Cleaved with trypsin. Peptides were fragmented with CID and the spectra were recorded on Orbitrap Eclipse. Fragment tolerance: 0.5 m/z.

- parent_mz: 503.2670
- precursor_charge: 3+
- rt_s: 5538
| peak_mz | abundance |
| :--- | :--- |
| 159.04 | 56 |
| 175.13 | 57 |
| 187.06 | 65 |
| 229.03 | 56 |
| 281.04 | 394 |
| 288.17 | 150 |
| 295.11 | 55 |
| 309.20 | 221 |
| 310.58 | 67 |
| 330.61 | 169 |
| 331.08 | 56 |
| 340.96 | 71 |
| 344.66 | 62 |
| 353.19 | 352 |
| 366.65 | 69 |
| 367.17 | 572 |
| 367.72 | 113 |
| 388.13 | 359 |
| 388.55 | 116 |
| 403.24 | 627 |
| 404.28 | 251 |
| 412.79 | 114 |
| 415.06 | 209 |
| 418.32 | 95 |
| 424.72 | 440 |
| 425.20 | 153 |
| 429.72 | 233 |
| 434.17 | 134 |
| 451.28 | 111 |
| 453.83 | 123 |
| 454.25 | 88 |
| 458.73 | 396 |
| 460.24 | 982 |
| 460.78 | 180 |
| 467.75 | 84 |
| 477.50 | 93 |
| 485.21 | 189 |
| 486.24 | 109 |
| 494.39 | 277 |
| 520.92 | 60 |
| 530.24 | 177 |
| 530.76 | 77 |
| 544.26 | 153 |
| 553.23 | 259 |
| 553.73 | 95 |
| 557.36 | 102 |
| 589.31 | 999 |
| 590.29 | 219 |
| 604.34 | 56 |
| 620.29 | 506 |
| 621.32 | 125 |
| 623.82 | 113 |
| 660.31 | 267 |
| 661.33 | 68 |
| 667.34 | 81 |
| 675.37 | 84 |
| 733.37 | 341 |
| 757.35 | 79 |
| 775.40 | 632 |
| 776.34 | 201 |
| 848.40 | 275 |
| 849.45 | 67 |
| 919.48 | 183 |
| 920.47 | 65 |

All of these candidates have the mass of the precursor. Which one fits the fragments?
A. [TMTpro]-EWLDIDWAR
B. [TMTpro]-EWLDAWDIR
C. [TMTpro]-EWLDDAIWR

[TMTpro]-EWLDAWDIR (B). How many b and y ions match? 9 for A, 14 for B and 9 for C.

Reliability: 99%
Fragment assignments:
159.04: Imm-W
175.13: y1
288.17: y2
295.11: y4^2
330.61: y5^2
367.17: b3^2
388.13: y6^2
403.24: y3
424.72: b4^2
434.17: b1
451.28: b5-18^2
460.24: b5^2
544.26: b6-18^2
553.23: b6^2
589.31: y4
590.29: y4 13C
620.29: b2
621.32: b2 13C
660.31: y5
661.33: y5 13C
667.34: b8^2
733.37: b3
757.35: y6-18
775.40: y6
776.34: y6 13C
848.40: b4
849.45: b4 13C
919.48: b5
920.47: b5 13C